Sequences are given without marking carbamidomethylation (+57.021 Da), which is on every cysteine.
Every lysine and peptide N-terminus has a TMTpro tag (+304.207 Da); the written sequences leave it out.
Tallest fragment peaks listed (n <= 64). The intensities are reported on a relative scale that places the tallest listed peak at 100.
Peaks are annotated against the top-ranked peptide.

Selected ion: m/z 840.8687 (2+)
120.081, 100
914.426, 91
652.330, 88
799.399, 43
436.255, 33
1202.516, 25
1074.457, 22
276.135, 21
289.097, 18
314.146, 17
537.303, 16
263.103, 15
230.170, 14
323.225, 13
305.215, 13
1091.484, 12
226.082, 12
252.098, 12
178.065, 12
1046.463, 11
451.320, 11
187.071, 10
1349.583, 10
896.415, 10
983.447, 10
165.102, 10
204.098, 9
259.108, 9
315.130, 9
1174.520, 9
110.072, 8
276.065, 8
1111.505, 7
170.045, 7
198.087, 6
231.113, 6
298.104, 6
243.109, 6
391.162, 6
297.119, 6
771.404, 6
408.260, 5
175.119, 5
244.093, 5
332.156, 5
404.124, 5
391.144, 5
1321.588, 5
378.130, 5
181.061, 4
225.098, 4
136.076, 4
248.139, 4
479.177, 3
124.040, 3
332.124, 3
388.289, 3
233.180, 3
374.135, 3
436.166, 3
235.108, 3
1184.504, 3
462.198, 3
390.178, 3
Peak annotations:
y2 204.10
y3 332.16
b1 436.26
b2 537.30
b3 652.33
b4 799.40
b5 914.43
b6 1074.46
b7 1202.52
b8 1349.58
y2-NH3 187.07
y3-H2O 314.15
y3-NH3 315.13
y4-NH3 462.20
b5-H2O 896.42
b7-H2O 1184.50
a1 408.26
a4 771.40
a6 1046.46
a7 1174.52
a8 1321.59
int DF-CO 235.11
int QN 243.11
int QF-CO 248.14
int DF 263.10
int DC 276.07
int QF 276.14
int CQ 289.10
int DFD 378.13
int FQN 390.18
int DCQ 404.12
int CQF 436.17
int TDFD 479.18
imm(F) 120.08
tag ion 305.22
Ranked matches:
- MTDFDCQFQNA 99%
Precursor error: -0.9 ppm
Explained intensity: 75%
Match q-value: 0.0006
From protein: Dermatopontin (DPT, A0A9F2KVZ8)
Protein's organism: Python bivittatus

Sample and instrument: The origin of the sample is Python bivittatus. Experimental condition: material: heart ventricle tissue; mixed: pooled feeding timepoints (TMT multiplex). Proteins were digested with trypsin. Instrument for these spectra: Q Exactive HF-X. These are deconvoluted peaks, so an ion of higher charge, the precursor included, can appear at its 1+ m/z.